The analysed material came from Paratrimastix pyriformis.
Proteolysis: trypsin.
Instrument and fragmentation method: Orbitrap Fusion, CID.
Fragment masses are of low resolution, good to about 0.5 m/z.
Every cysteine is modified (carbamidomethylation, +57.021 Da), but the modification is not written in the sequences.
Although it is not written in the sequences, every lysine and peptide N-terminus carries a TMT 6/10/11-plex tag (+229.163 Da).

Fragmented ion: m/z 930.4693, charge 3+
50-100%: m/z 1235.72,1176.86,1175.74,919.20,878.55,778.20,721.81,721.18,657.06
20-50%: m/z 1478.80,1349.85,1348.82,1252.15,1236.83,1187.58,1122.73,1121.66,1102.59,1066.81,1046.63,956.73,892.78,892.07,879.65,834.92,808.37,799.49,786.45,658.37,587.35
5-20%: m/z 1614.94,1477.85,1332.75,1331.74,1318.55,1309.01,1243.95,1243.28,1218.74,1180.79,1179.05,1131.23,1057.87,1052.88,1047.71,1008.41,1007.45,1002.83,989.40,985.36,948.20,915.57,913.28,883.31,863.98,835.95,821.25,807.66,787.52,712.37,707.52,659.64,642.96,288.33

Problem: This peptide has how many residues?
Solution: 22 amino acid residues.

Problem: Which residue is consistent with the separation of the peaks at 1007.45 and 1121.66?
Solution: The residue matching the gap of 114.21 is asparagine (N), residue mass 114.04.

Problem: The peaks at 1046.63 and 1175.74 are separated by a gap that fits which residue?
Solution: The two peaks differ by 129.11; this matches glutamate (E), residue mass 129.04.

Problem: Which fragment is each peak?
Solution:
y2 +LR 288.33
y5 +GLE 587.35
y6 +A 658.37
y8 +GY 878.55
y9 +E 1007.45
y10 +N 1121.66
y11 +N 1235.72
y12 +L 1348.82
y13 +E 1477.85
y14 +H 1614.94
y14++ 808.37
y17++ +FLE 1002.83
y20++ +LNE 1180.79
b5 786.45
b7 +FL 1046.63
b8 +E 1175.74
b9++ +H 657.06
b10++ +E 721.81
b11++ +L 778.20
b12++ +N 834.92
b13++ +N 892.07
b14++ +E 956.73
b15++ +G 985.36
b16++ +Y 1066.81
y12-NH3 1331.74
b6-H2O 915.57
b5 iso1 787.52
y8 iso1 879.65
b7 iso1 1047.71
y10 iso1 1122.73
b8 iso1 1176.86
y11 iso1 1236.83
y12-NH3 iso1 1332.75
y12 iso1 1349.85
y13 iso1 1478.80

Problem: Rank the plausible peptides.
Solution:
- AELNEFLEHELNNEGYAGLELR (0.99)

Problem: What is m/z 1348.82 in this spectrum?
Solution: The ion observed at m/z 1348.82 is y12. It represents the last 12 residues (LNNEGYAGLELR), charge 1+.

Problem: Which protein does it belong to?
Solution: 40S ribosomal protein S3 (PAPYR_4798, A0ABQ8ULE9), residues 21 to 42.

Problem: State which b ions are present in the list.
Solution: b5, b7, b8, b9, b10, b11, b12, b13, b14, b15 and b16.

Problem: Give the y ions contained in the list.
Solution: y2, y5, y6, y8, y9, y10, y11, y12, y13, y14, y17 and y20.